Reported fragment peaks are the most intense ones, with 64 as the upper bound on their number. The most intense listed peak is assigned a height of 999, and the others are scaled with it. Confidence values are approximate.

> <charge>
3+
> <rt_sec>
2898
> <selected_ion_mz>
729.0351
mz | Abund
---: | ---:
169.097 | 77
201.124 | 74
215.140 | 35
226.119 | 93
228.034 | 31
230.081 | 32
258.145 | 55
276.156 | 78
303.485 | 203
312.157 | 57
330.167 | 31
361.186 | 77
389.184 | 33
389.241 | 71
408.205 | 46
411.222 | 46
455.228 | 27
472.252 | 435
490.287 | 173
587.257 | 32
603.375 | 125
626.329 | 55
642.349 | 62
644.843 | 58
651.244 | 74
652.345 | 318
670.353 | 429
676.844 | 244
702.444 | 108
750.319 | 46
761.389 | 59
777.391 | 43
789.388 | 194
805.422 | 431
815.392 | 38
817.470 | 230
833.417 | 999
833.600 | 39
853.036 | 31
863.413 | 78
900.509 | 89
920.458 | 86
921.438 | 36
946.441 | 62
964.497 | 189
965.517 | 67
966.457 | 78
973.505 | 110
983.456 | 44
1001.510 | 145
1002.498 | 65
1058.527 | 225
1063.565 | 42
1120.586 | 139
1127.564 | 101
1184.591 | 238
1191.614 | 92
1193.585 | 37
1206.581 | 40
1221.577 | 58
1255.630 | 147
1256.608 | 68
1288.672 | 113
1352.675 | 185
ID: VRTDPTYPAGYM[Oxidation]DVITLEK (0.99)
Modified residues: oxidation on M12
Formula: C97H153N23O32S
Calculated mass: 2184.0773 Da
Precursor mass error: +2.8 ppm
Share of listed intensity explained: 76%
Protein match: Small ribosomal subunit protein eS4 (RpS4, P41042)
Species: Drosophila melanogaster
Measured neutral mass: 2184.083 Da
Residues whose order the peaks leave open: V1-D4, P5-T6, E18-K19
Assigned peaks:
y2+	276.156
y3+	389.241
y4+	490.287
y5+	603.375
y6+	702.444
y7+	817.470
y8+	964.497
y9+	1127.564
y10+	1184.591
y11+	1255.630
y12+	1352.675
y12++	676.844
b4+	472.252
b6+	670.353
b7+	833.417
b9+	1001.510
b10+	1058.527
b11+	1221.577
y2-H2O+	258.145
y8-CH4SO+	900.509
y9-CH4SO+	1063.565
y10-CH4SO+	1120.586
y12-CH4SO+	1288.672
y12-CH4SO++	644.843
b4-NH3+	455.228
b6-H2O+	652.345
b7-H2O++	408.205
a7+	805.422
a9+	973.505
internal PA	169.097
internal IT	215.140
internal PAG	226.119
internal YPAG	389.184
internal PAGYM[Oxidation]D	651.244

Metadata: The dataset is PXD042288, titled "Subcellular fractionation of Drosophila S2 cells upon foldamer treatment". The specimen is from Drosophila melanogaster. The sample: material: cultured cells; medium: Schneider's Drosophila medium; time: 48 h. Proteins were subjected to digestion with trypsin. MS/MS on Q Exactive HF, fragmentation by HCD.